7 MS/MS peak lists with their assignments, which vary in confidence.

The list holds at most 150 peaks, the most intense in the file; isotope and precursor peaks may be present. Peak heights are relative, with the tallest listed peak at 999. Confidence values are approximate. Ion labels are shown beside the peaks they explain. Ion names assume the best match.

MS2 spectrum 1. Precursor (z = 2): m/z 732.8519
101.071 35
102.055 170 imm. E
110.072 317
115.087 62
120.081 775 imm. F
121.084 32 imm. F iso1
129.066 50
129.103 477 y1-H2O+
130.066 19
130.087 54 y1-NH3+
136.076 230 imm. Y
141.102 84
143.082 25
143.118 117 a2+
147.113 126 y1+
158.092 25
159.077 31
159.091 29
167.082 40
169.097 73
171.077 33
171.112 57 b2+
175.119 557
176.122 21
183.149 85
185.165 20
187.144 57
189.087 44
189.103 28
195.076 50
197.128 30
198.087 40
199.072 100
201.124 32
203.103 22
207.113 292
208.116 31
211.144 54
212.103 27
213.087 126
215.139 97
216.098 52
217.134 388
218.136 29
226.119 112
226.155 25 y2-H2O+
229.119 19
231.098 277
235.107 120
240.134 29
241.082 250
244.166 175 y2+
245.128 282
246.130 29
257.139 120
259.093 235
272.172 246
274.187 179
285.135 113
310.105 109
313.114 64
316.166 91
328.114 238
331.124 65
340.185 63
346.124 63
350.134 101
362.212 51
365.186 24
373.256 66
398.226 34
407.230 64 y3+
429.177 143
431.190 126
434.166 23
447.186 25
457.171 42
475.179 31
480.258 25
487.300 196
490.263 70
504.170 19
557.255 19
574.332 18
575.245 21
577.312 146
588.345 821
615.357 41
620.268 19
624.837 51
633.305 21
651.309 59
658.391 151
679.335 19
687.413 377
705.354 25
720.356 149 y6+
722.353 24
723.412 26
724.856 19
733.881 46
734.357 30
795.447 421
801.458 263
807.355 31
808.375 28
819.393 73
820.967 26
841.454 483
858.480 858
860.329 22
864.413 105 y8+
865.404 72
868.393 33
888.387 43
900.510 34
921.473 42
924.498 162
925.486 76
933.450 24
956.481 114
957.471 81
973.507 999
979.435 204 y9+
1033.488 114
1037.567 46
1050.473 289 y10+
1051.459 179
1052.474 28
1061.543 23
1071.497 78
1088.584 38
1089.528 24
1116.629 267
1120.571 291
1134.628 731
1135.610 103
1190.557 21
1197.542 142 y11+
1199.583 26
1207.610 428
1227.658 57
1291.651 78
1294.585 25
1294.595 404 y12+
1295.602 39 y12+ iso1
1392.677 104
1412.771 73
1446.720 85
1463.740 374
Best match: AVPFAN(deam)GSPSEYPK - fairly high, 95%
Share of listed intensity explained: 19%

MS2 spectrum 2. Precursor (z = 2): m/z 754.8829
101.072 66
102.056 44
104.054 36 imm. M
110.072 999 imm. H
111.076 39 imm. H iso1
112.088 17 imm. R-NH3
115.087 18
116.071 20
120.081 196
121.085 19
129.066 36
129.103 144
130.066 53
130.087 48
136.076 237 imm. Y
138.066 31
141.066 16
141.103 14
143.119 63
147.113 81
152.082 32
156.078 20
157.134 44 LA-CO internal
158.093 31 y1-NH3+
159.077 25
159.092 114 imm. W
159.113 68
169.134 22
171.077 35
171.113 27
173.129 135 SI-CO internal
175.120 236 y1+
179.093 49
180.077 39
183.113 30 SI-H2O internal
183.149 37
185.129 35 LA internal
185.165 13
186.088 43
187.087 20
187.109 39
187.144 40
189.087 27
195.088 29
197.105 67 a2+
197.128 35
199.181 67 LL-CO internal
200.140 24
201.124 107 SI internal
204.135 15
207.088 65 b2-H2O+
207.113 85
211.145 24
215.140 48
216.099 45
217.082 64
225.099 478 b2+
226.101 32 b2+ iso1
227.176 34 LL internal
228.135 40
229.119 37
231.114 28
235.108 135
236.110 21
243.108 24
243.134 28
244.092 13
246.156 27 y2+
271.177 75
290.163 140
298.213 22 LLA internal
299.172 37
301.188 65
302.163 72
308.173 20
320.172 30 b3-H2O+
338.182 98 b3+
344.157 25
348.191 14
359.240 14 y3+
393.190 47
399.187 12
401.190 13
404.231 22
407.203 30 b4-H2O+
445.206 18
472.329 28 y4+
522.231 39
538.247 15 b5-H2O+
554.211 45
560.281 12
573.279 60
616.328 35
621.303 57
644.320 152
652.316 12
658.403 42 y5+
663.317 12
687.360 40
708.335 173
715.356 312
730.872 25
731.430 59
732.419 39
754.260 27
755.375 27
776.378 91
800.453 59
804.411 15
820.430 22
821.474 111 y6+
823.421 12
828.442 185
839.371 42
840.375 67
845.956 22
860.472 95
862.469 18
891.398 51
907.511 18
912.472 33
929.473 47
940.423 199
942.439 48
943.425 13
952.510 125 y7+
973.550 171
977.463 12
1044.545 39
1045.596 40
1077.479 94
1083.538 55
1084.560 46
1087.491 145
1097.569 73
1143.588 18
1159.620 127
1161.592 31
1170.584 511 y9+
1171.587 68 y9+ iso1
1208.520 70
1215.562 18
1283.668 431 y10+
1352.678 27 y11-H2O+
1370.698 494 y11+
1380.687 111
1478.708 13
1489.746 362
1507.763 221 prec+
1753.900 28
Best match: HSISMMYWLLAR picked at isotope +1 - high, 99%
Share of listed intensity explained: 45%

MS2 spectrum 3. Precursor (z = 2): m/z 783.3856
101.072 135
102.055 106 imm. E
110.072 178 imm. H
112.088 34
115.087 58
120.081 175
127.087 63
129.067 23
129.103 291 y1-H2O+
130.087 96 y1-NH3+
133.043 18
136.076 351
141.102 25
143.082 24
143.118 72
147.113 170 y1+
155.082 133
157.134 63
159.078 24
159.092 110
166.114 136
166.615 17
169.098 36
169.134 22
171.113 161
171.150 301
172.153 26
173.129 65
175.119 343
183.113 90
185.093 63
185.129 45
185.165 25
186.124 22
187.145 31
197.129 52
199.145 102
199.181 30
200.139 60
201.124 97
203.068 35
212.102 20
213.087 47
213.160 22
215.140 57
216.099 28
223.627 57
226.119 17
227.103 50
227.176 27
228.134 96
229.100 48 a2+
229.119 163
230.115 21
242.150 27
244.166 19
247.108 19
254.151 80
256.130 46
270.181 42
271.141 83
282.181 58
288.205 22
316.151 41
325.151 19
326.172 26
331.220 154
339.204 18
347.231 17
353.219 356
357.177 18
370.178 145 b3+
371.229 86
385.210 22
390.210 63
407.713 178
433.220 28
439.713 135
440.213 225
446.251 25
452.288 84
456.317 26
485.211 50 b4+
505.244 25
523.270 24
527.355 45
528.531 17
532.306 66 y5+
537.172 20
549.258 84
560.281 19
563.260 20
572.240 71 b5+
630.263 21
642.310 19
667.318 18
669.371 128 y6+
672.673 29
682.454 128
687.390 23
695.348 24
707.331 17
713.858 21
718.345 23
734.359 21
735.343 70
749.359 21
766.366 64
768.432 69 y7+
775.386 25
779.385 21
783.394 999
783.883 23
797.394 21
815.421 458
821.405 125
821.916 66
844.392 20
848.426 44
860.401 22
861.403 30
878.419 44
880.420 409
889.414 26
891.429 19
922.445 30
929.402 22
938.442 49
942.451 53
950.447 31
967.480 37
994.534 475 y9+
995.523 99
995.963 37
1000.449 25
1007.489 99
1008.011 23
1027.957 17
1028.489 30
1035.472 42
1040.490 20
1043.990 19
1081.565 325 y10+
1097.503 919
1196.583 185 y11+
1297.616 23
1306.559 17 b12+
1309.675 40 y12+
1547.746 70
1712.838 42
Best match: C(pyrocam)ILDSPEVHSANIK - medium, 75%

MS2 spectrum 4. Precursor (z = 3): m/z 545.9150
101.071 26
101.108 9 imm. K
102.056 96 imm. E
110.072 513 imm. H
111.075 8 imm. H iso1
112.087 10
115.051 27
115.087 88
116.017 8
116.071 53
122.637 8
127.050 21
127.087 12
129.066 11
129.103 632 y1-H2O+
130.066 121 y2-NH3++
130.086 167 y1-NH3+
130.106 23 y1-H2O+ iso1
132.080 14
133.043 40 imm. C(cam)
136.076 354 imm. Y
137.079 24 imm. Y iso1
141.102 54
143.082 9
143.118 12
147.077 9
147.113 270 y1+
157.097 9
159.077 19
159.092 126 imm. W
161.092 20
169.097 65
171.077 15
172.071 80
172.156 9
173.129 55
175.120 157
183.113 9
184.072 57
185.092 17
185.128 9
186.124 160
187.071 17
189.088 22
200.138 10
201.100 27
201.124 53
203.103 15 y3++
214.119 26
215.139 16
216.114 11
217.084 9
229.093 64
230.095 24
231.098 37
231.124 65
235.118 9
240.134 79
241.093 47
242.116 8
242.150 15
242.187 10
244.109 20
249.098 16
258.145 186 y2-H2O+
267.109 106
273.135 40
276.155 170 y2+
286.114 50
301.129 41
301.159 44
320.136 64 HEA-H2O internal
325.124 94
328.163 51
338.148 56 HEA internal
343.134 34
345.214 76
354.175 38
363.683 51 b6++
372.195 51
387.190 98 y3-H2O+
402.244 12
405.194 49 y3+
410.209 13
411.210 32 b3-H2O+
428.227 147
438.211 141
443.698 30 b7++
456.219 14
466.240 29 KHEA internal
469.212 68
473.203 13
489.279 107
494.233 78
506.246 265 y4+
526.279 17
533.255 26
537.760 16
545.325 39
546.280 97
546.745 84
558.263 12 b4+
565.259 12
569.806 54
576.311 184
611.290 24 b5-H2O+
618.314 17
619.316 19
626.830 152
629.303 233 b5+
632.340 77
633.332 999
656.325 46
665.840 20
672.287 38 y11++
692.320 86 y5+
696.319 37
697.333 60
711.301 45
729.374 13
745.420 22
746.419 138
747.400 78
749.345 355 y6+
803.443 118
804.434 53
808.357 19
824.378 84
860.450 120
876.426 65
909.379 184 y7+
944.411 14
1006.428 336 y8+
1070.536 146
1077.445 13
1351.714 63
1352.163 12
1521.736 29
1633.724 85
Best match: YKHEAPC(cam)GWTEEK picked at isotope +1 - high, 99%
Share of listed intensity explained: 44%

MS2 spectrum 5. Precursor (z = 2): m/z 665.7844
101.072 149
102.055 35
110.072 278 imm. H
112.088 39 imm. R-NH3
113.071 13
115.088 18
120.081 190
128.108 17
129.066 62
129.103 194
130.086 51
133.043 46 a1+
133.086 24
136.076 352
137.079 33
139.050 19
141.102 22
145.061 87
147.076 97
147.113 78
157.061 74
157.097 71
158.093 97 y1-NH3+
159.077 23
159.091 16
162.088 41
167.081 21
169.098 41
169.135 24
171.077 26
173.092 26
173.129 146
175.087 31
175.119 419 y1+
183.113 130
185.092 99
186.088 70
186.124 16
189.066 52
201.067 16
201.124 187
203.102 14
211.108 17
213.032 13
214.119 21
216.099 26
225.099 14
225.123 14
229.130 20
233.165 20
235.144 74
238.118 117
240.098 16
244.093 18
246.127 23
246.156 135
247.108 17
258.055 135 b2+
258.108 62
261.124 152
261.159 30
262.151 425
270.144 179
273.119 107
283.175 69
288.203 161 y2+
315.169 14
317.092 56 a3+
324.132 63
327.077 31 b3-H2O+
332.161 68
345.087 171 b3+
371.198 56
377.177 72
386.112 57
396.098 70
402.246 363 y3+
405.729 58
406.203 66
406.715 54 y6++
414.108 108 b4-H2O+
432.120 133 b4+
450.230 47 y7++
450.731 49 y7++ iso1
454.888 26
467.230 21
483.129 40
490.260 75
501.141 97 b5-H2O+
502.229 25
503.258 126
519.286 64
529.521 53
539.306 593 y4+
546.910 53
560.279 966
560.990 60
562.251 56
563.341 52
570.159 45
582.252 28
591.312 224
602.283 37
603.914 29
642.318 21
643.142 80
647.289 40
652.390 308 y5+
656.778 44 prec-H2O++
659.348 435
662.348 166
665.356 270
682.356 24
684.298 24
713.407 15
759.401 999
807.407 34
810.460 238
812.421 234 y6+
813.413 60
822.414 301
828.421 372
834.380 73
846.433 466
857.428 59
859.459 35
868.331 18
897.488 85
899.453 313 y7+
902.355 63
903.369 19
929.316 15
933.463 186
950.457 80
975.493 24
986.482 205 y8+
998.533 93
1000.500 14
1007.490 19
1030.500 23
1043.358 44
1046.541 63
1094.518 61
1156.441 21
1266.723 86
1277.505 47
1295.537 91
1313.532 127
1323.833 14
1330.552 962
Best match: C(cam)N(-nh3)SSSC(cam)LHNIR - medium, 75%

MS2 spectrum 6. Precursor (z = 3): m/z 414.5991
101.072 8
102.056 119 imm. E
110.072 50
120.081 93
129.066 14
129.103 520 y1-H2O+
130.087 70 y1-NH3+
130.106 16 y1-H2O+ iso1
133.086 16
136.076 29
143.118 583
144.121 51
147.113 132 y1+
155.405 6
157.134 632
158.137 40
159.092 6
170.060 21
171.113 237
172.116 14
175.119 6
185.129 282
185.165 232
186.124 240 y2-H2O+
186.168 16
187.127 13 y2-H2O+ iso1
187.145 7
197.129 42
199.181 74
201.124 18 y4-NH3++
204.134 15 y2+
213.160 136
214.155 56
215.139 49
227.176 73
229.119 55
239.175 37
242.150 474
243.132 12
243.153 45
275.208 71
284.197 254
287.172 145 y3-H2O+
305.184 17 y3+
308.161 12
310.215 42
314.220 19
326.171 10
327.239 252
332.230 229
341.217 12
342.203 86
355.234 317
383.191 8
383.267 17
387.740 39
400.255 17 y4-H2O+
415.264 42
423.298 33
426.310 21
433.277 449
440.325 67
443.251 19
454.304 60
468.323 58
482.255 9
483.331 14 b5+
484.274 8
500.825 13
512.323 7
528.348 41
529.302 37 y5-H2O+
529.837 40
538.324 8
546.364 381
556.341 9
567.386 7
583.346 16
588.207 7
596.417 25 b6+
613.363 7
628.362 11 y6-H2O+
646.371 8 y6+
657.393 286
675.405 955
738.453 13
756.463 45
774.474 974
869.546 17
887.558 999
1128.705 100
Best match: KLAGILVELTGK - fairly high, 85%
Share of listed intensity explained: 13%

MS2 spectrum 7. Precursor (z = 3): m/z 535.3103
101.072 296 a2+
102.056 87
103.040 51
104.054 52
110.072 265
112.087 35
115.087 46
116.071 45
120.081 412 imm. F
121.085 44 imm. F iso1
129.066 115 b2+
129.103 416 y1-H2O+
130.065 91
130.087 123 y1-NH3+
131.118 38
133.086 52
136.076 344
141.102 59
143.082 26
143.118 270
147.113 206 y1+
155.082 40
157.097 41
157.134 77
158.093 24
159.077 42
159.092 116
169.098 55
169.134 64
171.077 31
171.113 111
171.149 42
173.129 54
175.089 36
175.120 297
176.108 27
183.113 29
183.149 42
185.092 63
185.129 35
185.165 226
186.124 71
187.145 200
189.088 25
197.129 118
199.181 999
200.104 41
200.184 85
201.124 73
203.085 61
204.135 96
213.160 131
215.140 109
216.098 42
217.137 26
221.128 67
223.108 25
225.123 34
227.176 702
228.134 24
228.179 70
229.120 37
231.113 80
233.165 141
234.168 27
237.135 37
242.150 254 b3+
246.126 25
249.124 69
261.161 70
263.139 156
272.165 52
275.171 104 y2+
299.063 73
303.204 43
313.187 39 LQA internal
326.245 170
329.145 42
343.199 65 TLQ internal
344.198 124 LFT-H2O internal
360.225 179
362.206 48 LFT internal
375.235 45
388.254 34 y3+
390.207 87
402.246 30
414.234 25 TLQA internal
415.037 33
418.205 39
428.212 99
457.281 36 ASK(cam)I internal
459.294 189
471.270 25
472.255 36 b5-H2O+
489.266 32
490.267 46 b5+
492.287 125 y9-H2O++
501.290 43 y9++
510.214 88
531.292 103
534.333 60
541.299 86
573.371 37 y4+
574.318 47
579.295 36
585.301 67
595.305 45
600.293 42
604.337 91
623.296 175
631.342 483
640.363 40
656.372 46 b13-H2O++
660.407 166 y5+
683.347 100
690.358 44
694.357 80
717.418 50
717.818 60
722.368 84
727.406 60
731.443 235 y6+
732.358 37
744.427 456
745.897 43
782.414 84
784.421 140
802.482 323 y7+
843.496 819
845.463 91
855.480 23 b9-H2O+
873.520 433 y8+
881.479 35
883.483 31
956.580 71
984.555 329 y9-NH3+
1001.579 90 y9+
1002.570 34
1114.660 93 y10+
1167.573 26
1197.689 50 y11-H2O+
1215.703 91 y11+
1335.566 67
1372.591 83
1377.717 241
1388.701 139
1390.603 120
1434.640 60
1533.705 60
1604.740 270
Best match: GALFTLQAAASK(cam)IQK - medium, 70%

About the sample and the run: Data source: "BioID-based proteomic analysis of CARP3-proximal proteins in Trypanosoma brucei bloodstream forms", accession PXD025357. Sample organism: Trypanosoma brucei. Enzymatic digestion was performed using trypsin. Tandem mass spectra were obtained on Q Exactive. Peaks come from MaxQuant's processed lists, in which most multiply charged fragments are given as 1+.